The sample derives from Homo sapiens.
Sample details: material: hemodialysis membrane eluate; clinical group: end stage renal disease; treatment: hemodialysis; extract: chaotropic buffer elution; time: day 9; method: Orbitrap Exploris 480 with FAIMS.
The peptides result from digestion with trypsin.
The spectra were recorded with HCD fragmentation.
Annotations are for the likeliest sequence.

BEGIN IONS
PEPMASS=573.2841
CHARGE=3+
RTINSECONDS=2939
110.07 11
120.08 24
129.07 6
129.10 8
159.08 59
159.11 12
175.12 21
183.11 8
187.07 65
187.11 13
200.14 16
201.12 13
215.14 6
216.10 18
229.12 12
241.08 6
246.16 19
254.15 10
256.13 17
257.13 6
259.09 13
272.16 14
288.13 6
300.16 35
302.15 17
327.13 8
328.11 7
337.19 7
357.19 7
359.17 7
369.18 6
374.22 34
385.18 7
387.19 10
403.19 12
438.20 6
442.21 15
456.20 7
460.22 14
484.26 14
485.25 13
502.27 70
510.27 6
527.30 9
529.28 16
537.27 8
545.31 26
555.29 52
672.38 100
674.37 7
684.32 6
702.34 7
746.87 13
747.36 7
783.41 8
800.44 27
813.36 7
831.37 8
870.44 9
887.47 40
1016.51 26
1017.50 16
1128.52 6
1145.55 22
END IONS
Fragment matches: y1 = 175.12, y2 = 246.16, y3 = 374.22, y4 = 502.27, y6 = 672.38, y7 = 800.44, y8 = 887.47, y9 = 1016.51, b2 = 187.07, b3 = 300.16, b4 = 387.19, b8 = 831.37, y3-NH3 = 357.19, y4-NH3 = 485.25, y7-NH3 = 783.41, y8-NH3 = 870.44, b4-H2O = 369.18, b7-H2O = 684.32, b8-H2O = 813.36, a2 = 159.08, a3 = 272.16, internal SV-CO = 159.11, internal LS-H2O = 183.11, internal SV = 187.11, internal LS = 201.12, internal SQ = 216.10, internal VQ[Deamidated] = 229.12, internal Q[Deamidated]E-H2O = 241.08, internal Q[Deamidated]E = 259.09, internal SSVQ[Deamidated] = 403.19
Rank 1: DALSSVQ[Deamidated]ESQVAQQAR (confidence 98%)
Precursor error: +1.5 ppm; Explained intensity: 62%; Bonds covered: 11 of 15; Organism: Homo sapiens; Order taken from the database: D1-A2, S5-Q7, V11-A12